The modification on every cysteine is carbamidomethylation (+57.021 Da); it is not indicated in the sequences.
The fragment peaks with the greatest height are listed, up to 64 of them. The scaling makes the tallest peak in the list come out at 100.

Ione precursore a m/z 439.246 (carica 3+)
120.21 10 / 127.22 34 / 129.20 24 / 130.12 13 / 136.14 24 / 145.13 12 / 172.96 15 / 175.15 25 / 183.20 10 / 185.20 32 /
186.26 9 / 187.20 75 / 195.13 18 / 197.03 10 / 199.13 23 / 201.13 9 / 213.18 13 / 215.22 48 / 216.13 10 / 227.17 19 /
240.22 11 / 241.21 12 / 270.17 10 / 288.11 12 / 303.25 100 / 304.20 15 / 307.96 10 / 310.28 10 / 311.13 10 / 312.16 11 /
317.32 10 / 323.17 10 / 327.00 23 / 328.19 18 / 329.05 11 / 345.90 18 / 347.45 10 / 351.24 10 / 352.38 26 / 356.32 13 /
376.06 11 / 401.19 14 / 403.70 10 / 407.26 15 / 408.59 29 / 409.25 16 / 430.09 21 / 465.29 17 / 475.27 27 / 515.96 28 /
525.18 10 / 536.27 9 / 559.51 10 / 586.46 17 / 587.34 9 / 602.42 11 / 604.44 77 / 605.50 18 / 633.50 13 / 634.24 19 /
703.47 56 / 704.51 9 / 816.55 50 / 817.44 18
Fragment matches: y1 at 175.15, y2 at 303.25, y4 at 475.27, y5 at 604.44, y6 at 703.47, y6(2+) at 352.38, y7 at 816.55, y8(2+) at 465.29, y9(2+) at 515.96, a2 at 145.13, y5 iso1 at 605.50, y6 iso1 at 704.51, y7 iso1 at 817.44
Matches:
* GDLTILVEGDKR, confident, 99%
Modified residues: none
Chemical formula: C56H98N16O20
Theoretical neutral mass: 1314.7143 Da
Matched intensity: 36%
Cleavages seen: 8 of 11
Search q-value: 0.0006
Measured neutral mass: 1314.716 Da

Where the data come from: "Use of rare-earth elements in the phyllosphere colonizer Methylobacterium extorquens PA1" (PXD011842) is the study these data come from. Organism of origin: Methylorubrum extorquens PA1. Conditions of this sample: strain: PA1; material: bacterial cells. enzyme=trypsin. Spectra were recorded on Orbitrap Fusion using HCD fragmentation. Expect fragment mass errors of up to 0.5 m/z.